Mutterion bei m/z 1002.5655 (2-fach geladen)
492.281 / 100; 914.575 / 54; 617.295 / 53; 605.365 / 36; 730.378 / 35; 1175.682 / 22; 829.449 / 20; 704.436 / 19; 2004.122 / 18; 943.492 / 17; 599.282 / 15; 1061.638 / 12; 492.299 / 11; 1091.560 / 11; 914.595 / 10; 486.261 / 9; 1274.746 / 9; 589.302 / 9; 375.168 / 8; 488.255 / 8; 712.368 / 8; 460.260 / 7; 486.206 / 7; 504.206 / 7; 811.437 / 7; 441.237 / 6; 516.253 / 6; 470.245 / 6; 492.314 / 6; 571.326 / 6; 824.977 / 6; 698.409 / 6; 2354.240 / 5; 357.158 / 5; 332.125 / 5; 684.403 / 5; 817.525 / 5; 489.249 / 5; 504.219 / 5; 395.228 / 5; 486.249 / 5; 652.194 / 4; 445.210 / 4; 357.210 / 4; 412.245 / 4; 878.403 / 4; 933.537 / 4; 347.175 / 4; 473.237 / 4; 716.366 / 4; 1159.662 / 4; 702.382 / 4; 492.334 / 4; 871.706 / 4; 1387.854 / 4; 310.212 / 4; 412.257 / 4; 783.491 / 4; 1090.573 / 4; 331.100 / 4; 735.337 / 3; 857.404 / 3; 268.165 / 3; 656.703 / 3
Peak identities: y3 +FTK (395.23), y4 +P (492.28), y5 +L (605.37), y6 +V (704.44), y7 +I (817.53), y8 +P (914.58), y9 +F (1061.64), y10 +N (1175.68), y11 +V (1274.75), y12 +L (1387.85), b4 (357.21), b5 +M (488.26), b6 +E (617.30), b7 +L (730.38), b8 +V (829.45), b9 +N (943.49), b10 +F (1090.57), b3-H2O (268.17), b5-H2O (470.25), b6-H2O (599.28), b7-H2O (712.37), b8-H2O (811.44), a5 (460.26), a6 (589.30), a7 (702.38), parent (2004.12), internal-PIV (310.21), internal-AME (332.13), internal-TAAM (375.17), internal-AMEL (445.21)
ID: ITAAMELVNFPIVLPFTK 99%
Molecular formula: C96H154N20O24S | Theoretical neutral mass: 2003.1166 Da | Precursor error: -0.1 ppm | Bonds covered: 12 of 17 | Protein: C-22 sterol desaturase ERG5 (erg5, O13820) | Location: 222-239 | Taxon: Schizosaccharomyces pombe | Order not fixed by the main ion series: I1-A4, F16-K18

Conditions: The sample was taken from Schizosaccharomyces pombe 927. The study identifies translational activators (Cbp7, Cbp8) and partners controlling Cytb and Cox1 synthesis in fission yeast mitochondria. cMyc-tagged Cbp7, Mrh5 and Ppr4 were immunoprecipitated from mitochondrial extracts, with an untagged wild type as control, and co-purifying proteins were identified by LC-MS/MS. Conditions of this sample: material: mitochondria; extract: anti-cMyc immunoprecipitate. Protease used: trypsin. Spectrometer: timsTOF Pro.